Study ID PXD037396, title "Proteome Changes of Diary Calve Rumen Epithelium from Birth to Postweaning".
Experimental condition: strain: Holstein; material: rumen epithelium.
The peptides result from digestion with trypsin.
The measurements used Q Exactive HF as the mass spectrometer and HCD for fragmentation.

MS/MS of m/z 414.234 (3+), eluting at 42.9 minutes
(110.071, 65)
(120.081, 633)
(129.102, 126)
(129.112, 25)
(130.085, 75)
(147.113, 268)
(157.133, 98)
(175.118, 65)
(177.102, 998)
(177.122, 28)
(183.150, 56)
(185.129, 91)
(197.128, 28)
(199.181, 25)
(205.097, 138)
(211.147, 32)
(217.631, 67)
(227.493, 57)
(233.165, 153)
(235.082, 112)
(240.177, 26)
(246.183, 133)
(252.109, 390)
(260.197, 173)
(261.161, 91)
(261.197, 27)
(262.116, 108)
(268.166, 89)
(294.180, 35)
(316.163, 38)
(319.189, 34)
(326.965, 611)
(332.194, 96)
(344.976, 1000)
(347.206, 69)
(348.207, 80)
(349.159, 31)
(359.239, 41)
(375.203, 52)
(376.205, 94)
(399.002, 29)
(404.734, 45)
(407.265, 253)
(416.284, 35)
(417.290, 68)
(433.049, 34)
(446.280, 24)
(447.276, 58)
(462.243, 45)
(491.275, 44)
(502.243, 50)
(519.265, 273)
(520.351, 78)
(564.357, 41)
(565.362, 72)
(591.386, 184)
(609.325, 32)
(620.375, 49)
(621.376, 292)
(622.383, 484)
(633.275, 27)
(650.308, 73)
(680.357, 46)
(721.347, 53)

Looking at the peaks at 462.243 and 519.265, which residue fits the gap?
The observed gap, 57.022, agrees with the residue mass of glycine (G), 57.021.

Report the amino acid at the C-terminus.
Lysine, i.e. K.

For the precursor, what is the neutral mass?
1239.680 Da, where the mass equals 3 times (m/z − 1.00728).

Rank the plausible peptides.
NHPLGMAIFLK
Conf.: confident, 99%

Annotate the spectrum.
| m/z | ion |
|---|---|
| 110.07 | immonium H |
| 120.08 | immonium F |
| 129.10 | y1-H2O |
| 130.09 | y1-NH3 |
| 147.11 | y1 |
| 235.08 | b2-NH3 |
| 252.11 | b2 |
| 260.20 | y2 |
| 268.17 | internal PLG |
| 332.19 | internal AIF |
| 349.16 | b3 |
| 407.27 | y3 |
| 462.24 | b4 |
| 491.28 | a5 |
| 502.24 | b5-NH3 |
| 519.27 | b5 |
| 520.35 | y4 |
| 591.39 | y5 |
| 633.28 | b6-NH3 |
| 650.31 | b6 |
| 721.35 | b7 |

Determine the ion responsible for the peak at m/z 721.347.
The peak at m/z 721.347 is b7: the first 7 residues (NHPLGMA), charge 1+.

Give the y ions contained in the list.
y1, y2, y3, y4 and y5.

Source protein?
Fatty acid synthase (FASN, Q71SP7), residues 1779 to 1789.